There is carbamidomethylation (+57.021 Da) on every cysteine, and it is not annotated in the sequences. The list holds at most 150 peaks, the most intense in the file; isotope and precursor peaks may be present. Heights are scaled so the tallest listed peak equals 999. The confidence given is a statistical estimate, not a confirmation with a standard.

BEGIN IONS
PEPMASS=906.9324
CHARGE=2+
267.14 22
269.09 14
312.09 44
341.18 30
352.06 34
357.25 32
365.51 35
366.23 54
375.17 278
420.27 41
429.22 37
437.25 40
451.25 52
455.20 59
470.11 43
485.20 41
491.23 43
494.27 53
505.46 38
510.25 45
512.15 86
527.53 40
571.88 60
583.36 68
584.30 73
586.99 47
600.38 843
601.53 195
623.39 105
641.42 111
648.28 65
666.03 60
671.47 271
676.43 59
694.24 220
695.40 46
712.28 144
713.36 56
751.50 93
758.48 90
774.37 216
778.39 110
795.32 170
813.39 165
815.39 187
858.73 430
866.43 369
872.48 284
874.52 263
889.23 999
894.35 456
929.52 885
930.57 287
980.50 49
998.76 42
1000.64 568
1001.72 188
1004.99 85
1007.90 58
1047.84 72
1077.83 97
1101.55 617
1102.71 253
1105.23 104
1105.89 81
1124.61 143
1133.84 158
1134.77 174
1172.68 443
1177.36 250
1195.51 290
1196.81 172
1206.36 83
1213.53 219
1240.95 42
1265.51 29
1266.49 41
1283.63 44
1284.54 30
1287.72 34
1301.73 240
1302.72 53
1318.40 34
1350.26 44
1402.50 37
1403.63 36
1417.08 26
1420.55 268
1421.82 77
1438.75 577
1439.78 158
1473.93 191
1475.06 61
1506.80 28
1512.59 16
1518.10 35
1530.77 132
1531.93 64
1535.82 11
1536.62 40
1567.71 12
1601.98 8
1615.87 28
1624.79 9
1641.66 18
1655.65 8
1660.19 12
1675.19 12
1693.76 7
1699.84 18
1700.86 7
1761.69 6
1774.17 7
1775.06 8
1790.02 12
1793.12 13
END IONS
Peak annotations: 357.25 y3-H2O | 375.17 y3 | 494.27 b7-H2O | 512.15 b7 | 583.36 y5-NH3 | 586.99 y13++ | 600.38 y5 | 601.53 y5 13C | 623.39 b8-H2O | 641.42 b8 | 671.47 y6 | 694.24 b9-H2O | 695.40 b9-H2O 13C | 712.28 b9 | 713.36 b9 13C | 758.48 y7 | 795.32 b10-H2O | 813.39 b10 | 815.39 y8 | 866.43 b11-H2O | 872.48 y9 | 929.52 y10 | 930.57 y10 13C | 980.50 b13-H2O | 1000.64 y11 | 1001.72 y11 13C | 1101.55 y12 | 1102.71 y12 13C | 1172.68 y13 | 1195.51 b16-H2O | 1213.53 b16 | 1283.63 y14-H2O | 1284.54 y14-H2O 13C | 1301.73 y14 | 1302.72 y14 13C | 1438.75 b18 | 1439.78 b18 13C | 1473.93 y16 | 1475.06 y16 13C | 1530.77 y17 | 1531.93 y17 13C | 1615.87 b20-NH3
Possible sequences:
1. GPGAGGDEATAGGGSAPQPPR[+6.0201] (high)
Modifications: a heavy SILAC label on R21
Formula: C67[13C]6H115N25O29
Mass error: +0.5 ppm
Bonds covered: 13 of 20
Species: Homo sapiens
Measured neutral mass: 1811.850 Da
Order not shown by the fragments: G1-A4, G6-D7, P17-Q18, P19-R21

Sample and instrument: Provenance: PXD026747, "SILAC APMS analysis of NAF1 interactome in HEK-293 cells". Sampled organism(s): Homo sapiens. The sample: strain: Flp-In T-REx 293; material: cells; time: 3 h induction. The peptides result from digestion with trypsin. MS/MS acquired on LTQ Orbitrap Elite. Expect fragment mass errors of up to 0.5 m/z.